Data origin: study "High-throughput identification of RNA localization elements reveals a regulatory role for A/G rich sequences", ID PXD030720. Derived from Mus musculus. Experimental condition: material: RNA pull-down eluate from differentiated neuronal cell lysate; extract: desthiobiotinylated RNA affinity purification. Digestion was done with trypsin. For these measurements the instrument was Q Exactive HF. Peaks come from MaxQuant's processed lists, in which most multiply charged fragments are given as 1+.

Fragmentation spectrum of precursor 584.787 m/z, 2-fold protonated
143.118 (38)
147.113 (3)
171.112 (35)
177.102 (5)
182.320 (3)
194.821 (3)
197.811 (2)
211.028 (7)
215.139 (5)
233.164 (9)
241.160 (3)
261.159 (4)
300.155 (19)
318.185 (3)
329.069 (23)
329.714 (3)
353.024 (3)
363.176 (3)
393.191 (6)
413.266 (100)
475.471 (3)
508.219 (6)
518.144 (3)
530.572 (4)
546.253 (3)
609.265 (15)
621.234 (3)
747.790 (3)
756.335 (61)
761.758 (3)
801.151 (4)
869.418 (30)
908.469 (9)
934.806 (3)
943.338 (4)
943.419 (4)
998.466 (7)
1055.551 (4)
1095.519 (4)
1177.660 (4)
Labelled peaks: 147.113 y1+; 869.418 y8+; 998.466 y9+; 171.112 b2+; 300.155 b3+; 143.118 a2+
Sequence: AVEYNAVGAM[Oxidation]K - fairly confident, 90%
Modified residues: oxidation on M10; Chemical formula: C50H81N13O17S; Theoretical neutral mass: 1167.5594 Da; Intensity explained: 29%; Bonds covered: 3 of 10; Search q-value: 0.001; Organism: Mus musculus